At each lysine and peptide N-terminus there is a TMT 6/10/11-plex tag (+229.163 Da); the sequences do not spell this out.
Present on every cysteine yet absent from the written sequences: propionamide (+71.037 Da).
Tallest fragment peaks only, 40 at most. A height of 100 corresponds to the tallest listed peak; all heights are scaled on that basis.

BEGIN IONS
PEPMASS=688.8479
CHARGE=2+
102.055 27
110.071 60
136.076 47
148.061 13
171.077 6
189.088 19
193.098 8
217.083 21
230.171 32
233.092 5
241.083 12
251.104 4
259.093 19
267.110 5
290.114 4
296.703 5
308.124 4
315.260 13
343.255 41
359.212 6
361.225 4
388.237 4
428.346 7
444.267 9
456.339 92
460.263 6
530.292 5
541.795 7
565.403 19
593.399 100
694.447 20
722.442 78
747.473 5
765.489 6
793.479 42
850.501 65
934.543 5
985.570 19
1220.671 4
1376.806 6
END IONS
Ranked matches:
1. IIHEAGYSEE - 99%
Monoisotopic mass: 1375.6823 Da
Precursor error: -0.7 ppm
Matched intensity: 88%
Taxon: Mus musculus
Precursor neutral mass: 1375.681 Da
Stretches of unproven order: Y7-E9
Peak identities: 148.061 (y1); 343.255 (b1); 456.339 (b2); 593.399 (b3); 722.442 (b4); 793.479 (b5); 850.501 (b6); 259.093 (y2-H2O); 388.237 (b5-H2O++); 541.795 (b8-H2O++); 315.260 (a1); 428.346 (a2); 565.403 (a3); 694.447 (a4); 765.489 (a5); 189.088 (internal SE-CO); 217.083 (internal SE); 233.092 (internal YS-H2O); 251.104 (internal YS); 267.110 (internal HE); 290.114 (internal GYS-H2O); 308.124 (internal GYS); 102.055 (imm. E); 110.071 (imm. H); 136.076 (imm. Y); 230.171 (whole tag)

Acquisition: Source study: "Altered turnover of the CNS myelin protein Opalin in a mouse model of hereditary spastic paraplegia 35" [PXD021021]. Species of origin: Mus musculus. The sample: material: brain myelin; mixed conditions: wild type and FA2H knockout at 6, 13 and 17 months. For digestion, trypsin was used. Acquisition was done on LTQ Orbitrap Velos. Peaks come from MaxQuant's processed lists, in which most multiply charged fragments are given as 1+.